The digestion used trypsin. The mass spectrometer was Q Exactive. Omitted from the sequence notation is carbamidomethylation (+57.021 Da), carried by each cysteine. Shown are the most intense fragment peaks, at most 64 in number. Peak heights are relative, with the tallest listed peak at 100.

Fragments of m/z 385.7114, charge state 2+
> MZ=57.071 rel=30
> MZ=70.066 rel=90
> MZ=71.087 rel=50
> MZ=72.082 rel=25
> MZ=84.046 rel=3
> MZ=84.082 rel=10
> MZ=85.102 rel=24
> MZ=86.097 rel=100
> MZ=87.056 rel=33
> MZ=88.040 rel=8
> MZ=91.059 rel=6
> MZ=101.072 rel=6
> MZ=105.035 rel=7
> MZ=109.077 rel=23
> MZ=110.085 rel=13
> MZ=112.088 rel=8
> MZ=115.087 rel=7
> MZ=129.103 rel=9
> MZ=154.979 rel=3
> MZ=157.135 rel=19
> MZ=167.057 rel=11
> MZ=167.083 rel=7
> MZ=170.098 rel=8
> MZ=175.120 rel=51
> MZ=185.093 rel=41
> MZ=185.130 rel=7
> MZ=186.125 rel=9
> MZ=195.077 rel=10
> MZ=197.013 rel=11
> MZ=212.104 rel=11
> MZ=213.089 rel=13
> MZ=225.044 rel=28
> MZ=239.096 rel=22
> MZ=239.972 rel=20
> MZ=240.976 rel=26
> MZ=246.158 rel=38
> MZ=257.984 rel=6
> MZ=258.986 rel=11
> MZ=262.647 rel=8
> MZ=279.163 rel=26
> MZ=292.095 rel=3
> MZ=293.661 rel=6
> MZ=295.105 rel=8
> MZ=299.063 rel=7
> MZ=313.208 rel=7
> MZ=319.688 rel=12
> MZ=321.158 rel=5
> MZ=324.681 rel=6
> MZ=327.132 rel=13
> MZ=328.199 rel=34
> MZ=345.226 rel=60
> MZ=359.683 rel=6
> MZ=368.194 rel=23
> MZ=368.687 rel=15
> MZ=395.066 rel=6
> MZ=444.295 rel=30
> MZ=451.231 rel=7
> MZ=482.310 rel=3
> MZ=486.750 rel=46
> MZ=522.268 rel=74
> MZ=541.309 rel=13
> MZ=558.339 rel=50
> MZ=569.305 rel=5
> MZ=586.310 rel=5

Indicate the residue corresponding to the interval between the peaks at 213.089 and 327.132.
Between the peaks lies a gap of 114.043, matching asparagine (N), for which the residue mass is 114.043.

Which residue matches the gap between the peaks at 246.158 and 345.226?
Gap of 99.068 observed, consistent with residue mass 99.068 for valine (V).

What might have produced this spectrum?
DPNVVAR, 0.99

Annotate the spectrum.
70.066 Imm-P, 72.082 Imm-V, 87.056 Imm-N, 88.040 a1, 112.088 Imm-R-NH3, 175.120 y1, 185.093 a2, 195.077 b2-H2O, 213.089 b2, 246.158 y2, 319.688 y6-NH3 2+, 327.132 b3, 328.199 y6 2+, 345.226 y3, 444.295 y4, 541.309 y5-NH3, 558.339 y5

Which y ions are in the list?
y1, y2, y3, y4, y5 and y6.

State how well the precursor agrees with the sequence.
The m/z calculates to 385.7114, so the error is 0.0 ppm.

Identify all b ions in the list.
b2 and b3.

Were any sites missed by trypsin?
No.